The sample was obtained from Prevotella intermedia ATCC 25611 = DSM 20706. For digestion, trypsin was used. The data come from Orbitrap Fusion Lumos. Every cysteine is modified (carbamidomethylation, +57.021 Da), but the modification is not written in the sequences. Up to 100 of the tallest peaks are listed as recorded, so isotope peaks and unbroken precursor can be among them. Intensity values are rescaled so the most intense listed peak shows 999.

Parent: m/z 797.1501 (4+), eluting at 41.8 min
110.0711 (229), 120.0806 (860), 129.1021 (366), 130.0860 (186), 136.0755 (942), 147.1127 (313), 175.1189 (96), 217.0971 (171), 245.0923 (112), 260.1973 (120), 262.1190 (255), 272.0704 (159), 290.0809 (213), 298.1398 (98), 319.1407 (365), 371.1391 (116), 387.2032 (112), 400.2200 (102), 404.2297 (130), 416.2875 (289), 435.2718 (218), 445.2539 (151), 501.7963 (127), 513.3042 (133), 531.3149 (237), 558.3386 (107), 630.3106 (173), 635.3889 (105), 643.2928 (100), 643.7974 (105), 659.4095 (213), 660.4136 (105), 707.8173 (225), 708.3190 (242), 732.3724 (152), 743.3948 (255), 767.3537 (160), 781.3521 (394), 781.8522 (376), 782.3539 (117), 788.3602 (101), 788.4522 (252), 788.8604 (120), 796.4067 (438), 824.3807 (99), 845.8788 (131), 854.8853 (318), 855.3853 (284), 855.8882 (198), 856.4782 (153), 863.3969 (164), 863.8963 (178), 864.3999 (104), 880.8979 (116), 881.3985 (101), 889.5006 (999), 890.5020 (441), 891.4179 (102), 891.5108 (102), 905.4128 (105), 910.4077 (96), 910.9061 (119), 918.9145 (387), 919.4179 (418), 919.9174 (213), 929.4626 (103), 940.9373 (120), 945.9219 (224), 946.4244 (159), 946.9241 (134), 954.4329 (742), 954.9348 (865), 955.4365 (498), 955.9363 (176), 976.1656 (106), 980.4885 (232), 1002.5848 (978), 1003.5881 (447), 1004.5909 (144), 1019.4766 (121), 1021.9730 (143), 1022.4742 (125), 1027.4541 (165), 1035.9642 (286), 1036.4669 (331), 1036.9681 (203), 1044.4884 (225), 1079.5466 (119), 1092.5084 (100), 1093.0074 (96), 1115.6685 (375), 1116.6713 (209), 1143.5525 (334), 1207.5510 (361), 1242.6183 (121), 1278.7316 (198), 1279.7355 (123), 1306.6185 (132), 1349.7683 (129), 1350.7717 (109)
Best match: FNGLSKDEQHEEFFQAYIITEKDGVIK (very high)
Modifications: none; Chemical formula: C145H217N35O46; Theoretical neutral mass: 3184.5717 Da; Precursor mass error: -0.1 ppm; Matched intensity: 75%; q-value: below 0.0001; Observed mass: 3184.571 Da
Ion assignments: imm H (110.0711), imm F (120.0806), y1-H2O (129.1021), y1-NH3 (130.0860), imm Y (136.0755), y1 (147.1127), b2-NH3 (245.0923), y2 (260.1973), b2 (262.1190), b3 (319.1407), internal-KDGV (400.2200), y4 (416.2875), y8²⁺ (445.2539), y9²⁺ (501.7963), y5-H2O (513.3042), y5 (531.3149), y10²⁺ (558.3386), b11²⁺ (643.2928), b11²⁺ 13C (643.7974), y6 (659.4095), y6 13C (660.4136), b12²⁺ (707.8173), b12²⁺ 13C (708.3190), b13²⁺ (781.3521), b13²⁺ 13C (781.8522), b13²⁺ 13C2 (782.3539), y7 (788.4522), b14-H2O²⁺ (845.8788), b14²⁺ (854.8853), b14²⁺ 13C (855.3853), b14²⁺ 13C2 (855.8882), y8 (889.5006), y8 13C (890.5020), b8 (891.4179), y8 13C2 (891.5108), b15-NH3²⁺ (910.4077), b15-NH3²⁺ 13C (910.9061), b15²⁺ (918.9145), b15²⁺ 13C (919.4179), b15²⁺ 13C2 (919.9174), b16-NH3²⁺ (945.9219), b16-NH3²⁺ 13C (946.4244), b16-NH3²⁺ 13C2 (946.9241), b16²⁺ (954.4329), b16²⁺ 13C (954.9348), b16²⁺ 13C2 (955.4365), b16²⁺ 13C3 (955.9363), y9 (1002.5848), y9 13C (1003.5881), y9 13C2 (1004.5909), b9 (1019.4766), b17-NH3²⁺ (1027.4541), b17²⁺ (1035.9642), b17²⁺ 13C (1036.4669), b17²⁺ 13C2 (1036.9681), b18²⁺ (1092.5084), b18²⁺ 13C (1093.0074), y10 (1115.6685), y10 13C (1116.6713), y11 (1278.7316), y11 13C (1279.7355), y12 (1349.7683), y12 13C (1350.7717)